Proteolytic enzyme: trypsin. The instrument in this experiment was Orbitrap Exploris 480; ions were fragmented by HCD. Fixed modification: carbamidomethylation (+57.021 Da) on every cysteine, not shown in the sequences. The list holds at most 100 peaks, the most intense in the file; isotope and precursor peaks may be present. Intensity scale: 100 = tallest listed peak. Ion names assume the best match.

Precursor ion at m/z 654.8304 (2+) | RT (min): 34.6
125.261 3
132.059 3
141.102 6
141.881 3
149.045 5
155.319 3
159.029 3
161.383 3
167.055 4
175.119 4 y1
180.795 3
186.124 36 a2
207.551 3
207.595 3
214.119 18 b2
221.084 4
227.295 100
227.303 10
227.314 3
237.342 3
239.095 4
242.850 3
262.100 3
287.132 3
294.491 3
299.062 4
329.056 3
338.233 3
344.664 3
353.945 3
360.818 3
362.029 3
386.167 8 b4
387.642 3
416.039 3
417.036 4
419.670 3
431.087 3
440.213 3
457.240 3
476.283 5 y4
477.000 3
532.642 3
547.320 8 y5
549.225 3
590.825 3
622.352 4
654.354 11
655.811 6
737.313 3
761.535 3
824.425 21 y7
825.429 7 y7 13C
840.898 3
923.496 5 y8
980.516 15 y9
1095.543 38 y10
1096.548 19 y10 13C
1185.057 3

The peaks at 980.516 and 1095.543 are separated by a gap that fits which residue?
The spacing of 115.027 matches aspartate (D), whose residue mass is 115.027.

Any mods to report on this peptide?
Nope.

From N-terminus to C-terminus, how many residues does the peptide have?
It contains 12 residues.

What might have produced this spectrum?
{"NVDGVNYASITR": "99%"}

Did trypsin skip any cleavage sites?
No.

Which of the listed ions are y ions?
y1, y4, y5, y7, y8, y9 and y10.

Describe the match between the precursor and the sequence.
Calculated m/z 654.8308 implies an error of -0.6 ppm.

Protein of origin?
Cathepsin Z (CTSZ, Q9UBR2), residues 70 to 81.